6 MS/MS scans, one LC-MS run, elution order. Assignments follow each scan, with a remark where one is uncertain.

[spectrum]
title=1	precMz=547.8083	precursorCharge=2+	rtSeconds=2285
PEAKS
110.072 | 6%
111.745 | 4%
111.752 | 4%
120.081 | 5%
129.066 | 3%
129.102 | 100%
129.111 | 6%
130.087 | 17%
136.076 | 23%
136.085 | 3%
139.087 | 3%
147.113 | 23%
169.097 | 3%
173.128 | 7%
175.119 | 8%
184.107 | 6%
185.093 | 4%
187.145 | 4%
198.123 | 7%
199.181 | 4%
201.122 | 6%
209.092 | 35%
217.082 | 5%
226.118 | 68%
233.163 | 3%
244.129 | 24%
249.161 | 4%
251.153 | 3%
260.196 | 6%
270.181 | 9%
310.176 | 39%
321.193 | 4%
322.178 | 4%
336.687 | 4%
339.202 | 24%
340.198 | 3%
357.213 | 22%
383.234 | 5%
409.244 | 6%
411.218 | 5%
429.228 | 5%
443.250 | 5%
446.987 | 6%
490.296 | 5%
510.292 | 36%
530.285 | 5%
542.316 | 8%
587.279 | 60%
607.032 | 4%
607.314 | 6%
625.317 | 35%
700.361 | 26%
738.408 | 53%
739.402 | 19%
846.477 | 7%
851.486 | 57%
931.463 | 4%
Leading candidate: DKLLDTVYK [0.99]
Chemical formula: C50H83N11O16; Calculated monoisotopic mass: 1093.6019 Da; From protein: Plexin-A3 (PLXNA3, P51805)
Assignments:
129.102	y1-H2O
130.087	y1-NH3
136.076	immonium Y
147.113	y1
173.128	internal TV-CO
201.122	internal TV
217.082	internal DT
226.118	b2-H2O
244.129	b2
310.176	y2
339.202	b3-H2O
357.213	b3
409.244	y3
443.250	internal LLDT
490.296	y8²⁺
510.292	y4
607.314	y5-H2O
625.317	y5
738.408	y6
851.486	y7

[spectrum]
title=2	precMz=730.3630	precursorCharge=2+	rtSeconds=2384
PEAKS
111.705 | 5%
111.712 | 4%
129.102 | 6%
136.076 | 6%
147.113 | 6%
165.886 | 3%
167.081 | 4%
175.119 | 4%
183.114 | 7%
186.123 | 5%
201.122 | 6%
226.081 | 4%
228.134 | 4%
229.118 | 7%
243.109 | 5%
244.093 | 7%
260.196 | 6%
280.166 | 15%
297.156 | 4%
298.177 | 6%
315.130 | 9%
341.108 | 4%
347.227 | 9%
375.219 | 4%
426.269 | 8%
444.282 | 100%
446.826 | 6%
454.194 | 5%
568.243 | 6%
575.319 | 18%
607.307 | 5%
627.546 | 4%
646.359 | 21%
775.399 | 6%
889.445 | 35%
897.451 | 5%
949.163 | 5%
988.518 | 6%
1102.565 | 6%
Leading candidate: LDQNVNEAMPSLK at M+1 [0.85]; else another sequence or form [0.15]
Chemical formula: C61H103N17O22S; Calculated monoisotopic mass: 1457.7184 Da; From protein: Keratinocyte-associated transmembrane protein 2 (KCT2, Q8NC54)
Assignments:
129.102	y1-H2O
147.113	y1
201.122	a2
229.118	b2
243.109	internal QN
244.093	internal DQ
260.196	y2
280.166	internal PSL-H2O
298.177	internal PSL
315.130	internal NEA
347.227	y3
426.269	y4-H2O
444.282	y4
454.194	b4-NH3
575.319	y5
646.359	y6
775.399	y7
889.445	y8
988.518	y9
1102.565	y10

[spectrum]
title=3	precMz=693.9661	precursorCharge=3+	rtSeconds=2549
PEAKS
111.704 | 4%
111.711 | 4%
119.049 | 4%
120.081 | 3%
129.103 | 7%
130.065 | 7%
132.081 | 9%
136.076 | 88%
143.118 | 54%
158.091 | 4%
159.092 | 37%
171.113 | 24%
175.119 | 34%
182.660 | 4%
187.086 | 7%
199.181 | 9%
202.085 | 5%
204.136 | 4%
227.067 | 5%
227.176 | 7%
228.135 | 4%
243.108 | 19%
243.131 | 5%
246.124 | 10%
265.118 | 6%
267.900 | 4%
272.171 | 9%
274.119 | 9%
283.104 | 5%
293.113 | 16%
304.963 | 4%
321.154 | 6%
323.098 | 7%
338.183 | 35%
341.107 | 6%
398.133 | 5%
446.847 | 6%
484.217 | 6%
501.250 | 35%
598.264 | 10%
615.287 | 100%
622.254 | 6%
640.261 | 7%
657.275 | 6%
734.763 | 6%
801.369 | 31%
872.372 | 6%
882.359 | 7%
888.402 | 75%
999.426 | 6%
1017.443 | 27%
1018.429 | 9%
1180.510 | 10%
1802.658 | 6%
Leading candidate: GLEDNQGGQYESWNYYR at M+1 [0.90]
Chemical formula: C91H123N25O32; Calculated monoisotopic mass: 2077.8766 Da; From protein: DnaJ homolog subfamily C member 10 (DNAJC10, Q8IXB1)
Assignments:
136.076	immonium Y
143.118	a2
158.091	y1-NH3
159.092	immonium W
171.113	b2
175.119	y1
243.108	internal NQ
246.124	internal SW-CO
265.118	internal YE-CO
274.119	internal SW
293.113	internal YE
321.154	y2-NH3
338.183	y2
484.217	y3-NH3
501.250	y3
598.264	y4-NH3
615.287	y4
640.261	b6-NH3
801.369	y5
882.359	b9-NH3
888.402	y6
999.426	y7-H2O
1017.443	y7
1180.510	y8

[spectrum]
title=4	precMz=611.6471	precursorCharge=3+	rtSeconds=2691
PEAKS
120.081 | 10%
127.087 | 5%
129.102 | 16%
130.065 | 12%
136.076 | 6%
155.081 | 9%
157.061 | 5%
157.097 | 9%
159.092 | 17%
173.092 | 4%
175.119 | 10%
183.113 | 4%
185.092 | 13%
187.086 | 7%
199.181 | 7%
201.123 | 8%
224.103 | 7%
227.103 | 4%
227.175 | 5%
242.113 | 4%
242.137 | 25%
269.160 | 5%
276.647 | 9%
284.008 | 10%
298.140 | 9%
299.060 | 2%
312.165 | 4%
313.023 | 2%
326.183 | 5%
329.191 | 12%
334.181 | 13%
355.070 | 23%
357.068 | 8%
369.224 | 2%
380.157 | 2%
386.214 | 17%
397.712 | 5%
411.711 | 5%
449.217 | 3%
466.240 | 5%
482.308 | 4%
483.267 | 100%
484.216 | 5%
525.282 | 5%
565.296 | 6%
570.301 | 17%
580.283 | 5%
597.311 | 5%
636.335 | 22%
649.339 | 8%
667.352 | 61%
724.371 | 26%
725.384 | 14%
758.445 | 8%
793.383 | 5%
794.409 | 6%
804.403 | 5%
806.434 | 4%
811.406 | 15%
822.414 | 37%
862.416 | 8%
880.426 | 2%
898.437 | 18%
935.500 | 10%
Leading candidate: [Gln->pyro-Glu]-QVKPEAWLSSGPSPGPGR [0.99]
Chemical formula: C82H125N23O25; Calculated monoisotopic mass: 1831.9217 Da; From protein: T-cell surface glycoprotein CD1b (CD1B, P29016)
Assignments:
127.087	internal GP-CO
155.081	internal GP
157.097	internal PS-CO
159.092	immonium W
175.119	y1
183.113	a2
185.092	internal PS
201.123	internal LS
224.103	internal SGP-H2O
227.103	internal PE
242.113	internal SGP
242.137	y5²⁺
276.647	y6-H2O²⁺
298.140	internal PEA
312.165	y3-NH3
329.191	y3
334.181	y7²⁺
386.214	y4
411.711	b7²⁺
466.240	y5-NH3
483.267	y5
484.216	internal PEAW
565.296	b5
570.301	y6
636.335	b6
649.339	y7-H2O
667.352	y7
724.371	y8
804.403	b7-H2O
811.406	y9
822.414	b7
880.426	y10-H2O
898.437	y10
935.500	b8

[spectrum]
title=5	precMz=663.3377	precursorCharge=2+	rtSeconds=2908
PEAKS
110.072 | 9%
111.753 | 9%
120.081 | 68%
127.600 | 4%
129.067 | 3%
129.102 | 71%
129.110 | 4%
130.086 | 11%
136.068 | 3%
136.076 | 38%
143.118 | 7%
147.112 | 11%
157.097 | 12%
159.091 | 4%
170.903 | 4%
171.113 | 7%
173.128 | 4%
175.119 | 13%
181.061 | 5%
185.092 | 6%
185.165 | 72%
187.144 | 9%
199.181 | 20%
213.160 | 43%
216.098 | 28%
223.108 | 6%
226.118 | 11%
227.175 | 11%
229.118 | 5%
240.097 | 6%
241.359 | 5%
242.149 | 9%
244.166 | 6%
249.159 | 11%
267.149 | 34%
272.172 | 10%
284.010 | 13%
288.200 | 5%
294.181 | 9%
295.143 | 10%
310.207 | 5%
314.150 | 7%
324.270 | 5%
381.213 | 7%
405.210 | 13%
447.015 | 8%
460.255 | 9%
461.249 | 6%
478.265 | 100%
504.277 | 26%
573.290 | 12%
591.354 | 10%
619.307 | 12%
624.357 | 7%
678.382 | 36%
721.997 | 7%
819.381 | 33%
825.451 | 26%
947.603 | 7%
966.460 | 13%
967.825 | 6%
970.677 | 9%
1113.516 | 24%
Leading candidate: GVSQQ[Deamidated]FSLPSFK [0.55]; else GVSQ[Deamidated]QFSLPSFK [0.45]
From protein: E3 ubiquitin-protein ligase MGRN1 (MGRN1, O60291)
Assignments, taking the likeliest candidate:
120.081	immonium F
129.102	a2
130.086	y1-NH3
147.112	y1
157.097	b2
226.118	b3-H2O
294.181	y2
381.213	y3
460.255	y4-H2O
478.265	y4
591.354	y5
678.382	y6
825.451	y7

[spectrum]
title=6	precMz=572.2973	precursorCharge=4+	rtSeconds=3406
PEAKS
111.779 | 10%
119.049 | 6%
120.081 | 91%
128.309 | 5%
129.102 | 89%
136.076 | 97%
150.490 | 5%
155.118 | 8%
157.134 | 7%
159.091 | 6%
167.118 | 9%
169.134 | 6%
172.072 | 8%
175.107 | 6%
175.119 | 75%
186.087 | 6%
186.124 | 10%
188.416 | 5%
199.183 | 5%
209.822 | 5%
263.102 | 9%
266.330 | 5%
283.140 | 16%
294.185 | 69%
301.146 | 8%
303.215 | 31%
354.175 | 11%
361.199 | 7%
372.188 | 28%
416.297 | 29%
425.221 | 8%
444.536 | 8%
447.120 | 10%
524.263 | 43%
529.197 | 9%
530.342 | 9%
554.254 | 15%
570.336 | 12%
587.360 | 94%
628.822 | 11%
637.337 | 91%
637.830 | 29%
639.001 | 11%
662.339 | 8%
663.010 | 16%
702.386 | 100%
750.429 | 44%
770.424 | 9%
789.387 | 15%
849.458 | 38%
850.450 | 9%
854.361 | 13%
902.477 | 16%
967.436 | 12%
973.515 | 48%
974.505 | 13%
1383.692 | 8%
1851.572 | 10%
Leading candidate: DGKALERFLQDYFDGNLKR at M+1 [0.90]
Chemical formula: C102H157N29O31; Calculated monoisotopic mass: 2284.1600 Da; From protein: Protein disulfide-isomerase A3 (PDIA3, P30101)
Assignments:
120.081	immonium F
136.076	immonium Y
172.072	internal GN
175.119	y1
186.124	internal GK
263.102	internal FD
283.140	b3-H2O
294.185	y5²⁺
301.146	b3
303.215	y2
354.175	b4-H2O
372.188	b4
416.297	y3
425.221	b11³⁺
530.342	y4
570.336	y5-NH3
587.360	y5
628.822	b11-NH3²⁺
637.337	b11²⁺
662.339	y16³⁺
702.386	y6
770.424	b7
849.458	y7

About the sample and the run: Sample species: Homo sapiens. Digest: trypsin. Frag. method: HCD.